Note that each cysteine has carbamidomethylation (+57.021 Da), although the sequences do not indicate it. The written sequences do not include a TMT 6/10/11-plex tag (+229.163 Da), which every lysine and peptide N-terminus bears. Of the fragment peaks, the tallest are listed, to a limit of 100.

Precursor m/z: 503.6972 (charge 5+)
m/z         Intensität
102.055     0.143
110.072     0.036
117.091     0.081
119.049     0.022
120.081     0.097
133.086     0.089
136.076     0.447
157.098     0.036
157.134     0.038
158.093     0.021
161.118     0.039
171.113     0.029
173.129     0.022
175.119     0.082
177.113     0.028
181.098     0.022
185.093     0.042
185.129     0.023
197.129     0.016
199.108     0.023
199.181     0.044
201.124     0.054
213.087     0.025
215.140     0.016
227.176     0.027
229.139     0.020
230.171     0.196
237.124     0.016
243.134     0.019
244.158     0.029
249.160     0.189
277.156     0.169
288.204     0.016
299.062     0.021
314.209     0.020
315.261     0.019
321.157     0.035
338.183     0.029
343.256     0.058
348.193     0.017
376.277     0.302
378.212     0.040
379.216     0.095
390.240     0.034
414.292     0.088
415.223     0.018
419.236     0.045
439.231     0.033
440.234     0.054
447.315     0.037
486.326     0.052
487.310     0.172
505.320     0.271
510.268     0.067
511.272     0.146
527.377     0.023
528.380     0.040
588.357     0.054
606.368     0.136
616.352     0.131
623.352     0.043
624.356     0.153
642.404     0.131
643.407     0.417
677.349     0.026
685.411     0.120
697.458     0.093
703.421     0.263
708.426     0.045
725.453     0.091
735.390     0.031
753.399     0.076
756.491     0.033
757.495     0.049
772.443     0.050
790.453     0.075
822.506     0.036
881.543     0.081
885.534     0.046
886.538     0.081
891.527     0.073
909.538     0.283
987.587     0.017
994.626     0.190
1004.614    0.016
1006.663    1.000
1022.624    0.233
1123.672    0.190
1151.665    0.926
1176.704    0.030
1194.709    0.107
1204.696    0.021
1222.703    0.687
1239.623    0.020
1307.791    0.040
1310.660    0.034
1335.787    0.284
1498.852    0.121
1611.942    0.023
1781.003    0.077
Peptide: REPIPSLEAIYLLSPTEK
How sure: very high, 99%
Mods: only the fixed ones
Theoretical neutral mass: 2513.4511 Da
Precursor mass error: -0.6 ppm
Share of listed intensity explained: 63%
Cleavages seen: 14 of 17
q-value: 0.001
Protein match: Syntaxin-binding protein 2 (STXBP2, Q15833)
Measured neutral mass: 2513.450 Da
Peak identities:
102.055  imm. E
136.076  imm. Y
157.098  int(PS-CO)
157.134  int(AI-CO)
171.113  int(PT-CO)
173.129  int(SL-CO)
181.098  int(PT-H2O)
185.093  int(PS)
185.129  int(AI)
199.108  int(PT)
199.181  int(LL-CO)
201.124  int(SL)
215.140  int(LE-CO)
227.176  int(LL)
230.171  intact tag
243.134  int(LE)
244.158  y2-H2O++
249.160  int(IY-CO)
277.156  int(IY)
314.209  int(LLS)
348.193  int(AIY)
376.277  y1
390.240  int(IYL)
487.310  y2-H2O
505.320  y2
588.357  y3-H2O
606.368  y3
685.411  y4-H2O
697.458  a4
703.421  y4
708.426  b4-NH3
725.453  b4
772.443  y5-H2O
790.453  y5
822.506  b5
881.543  a6
885.534  y6-H2O
891.527  b6-H2O
909.538  b6
994.626  a7
1004.614  b7-H2O
1022.624  b7
1123.672  a8
1151.665  b8
1194.709  a9
1204.696  b9-H2O
1222.703  b9
1307.791  a10
1335.787  b10
1498.852  b11
1611.942  b12

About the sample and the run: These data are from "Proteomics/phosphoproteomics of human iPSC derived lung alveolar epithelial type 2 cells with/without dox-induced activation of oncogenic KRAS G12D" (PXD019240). The sample material stems from Homo sapiens. Recorded for this sample: strain: iPSC line with NKX2-1 GFP and SFTPC tdTomato reporters; material: iPSC-derived alveolar epithelial type 2 cells; genotype: doxycycline-inducible KRAS G12D in AAVS1; extract: whole proteome; tmt mix: doxycycline vs vehicle. The digesting enzyme was trypsin. Tandem mass spectra were obtained on Q Exactive HF-X. Fragment peaks have been charge-reduced to 1+ wherever their charge could be determined.